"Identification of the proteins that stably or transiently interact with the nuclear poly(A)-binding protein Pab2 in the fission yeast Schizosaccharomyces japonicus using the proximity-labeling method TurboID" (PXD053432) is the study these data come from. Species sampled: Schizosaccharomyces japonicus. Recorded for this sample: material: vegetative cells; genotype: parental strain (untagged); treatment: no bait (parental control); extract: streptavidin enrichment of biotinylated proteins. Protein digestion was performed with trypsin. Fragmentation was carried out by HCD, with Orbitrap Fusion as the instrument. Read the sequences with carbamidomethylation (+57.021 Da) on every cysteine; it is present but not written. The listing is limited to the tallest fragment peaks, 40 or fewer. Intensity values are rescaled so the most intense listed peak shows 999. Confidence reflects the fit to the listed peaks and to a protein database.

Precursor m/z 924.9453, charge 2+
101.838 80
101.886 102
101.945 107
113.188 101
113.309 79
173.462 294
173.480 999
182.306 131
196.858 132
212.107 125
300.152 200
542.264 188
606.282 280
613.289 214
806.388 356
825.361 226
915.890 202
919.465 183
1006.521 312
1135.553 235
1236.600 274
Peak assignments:
300.152 b3
542.264 b5
606.282 y5
613.289 b6
806.388 y7
825.361 b8-H2O
919.465 y8
1006.521 y9
1135.553 y10
1236.600 y11
First choice: [+42.0106]-SAVNQATESLSIDETNK
Assignment confidence: very strong
Modifications: acetylation on the N-terminus; Calculated mass: 1847.8749 Da; Mass error: +0.6 ppm; Bonds covered: 8 of 16; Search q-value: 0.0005; Protein: U4/U6 X U5 tri-snRNP complex subunit Snu66 (snu66, B6K6U4); Observed mass: 1847.876 Da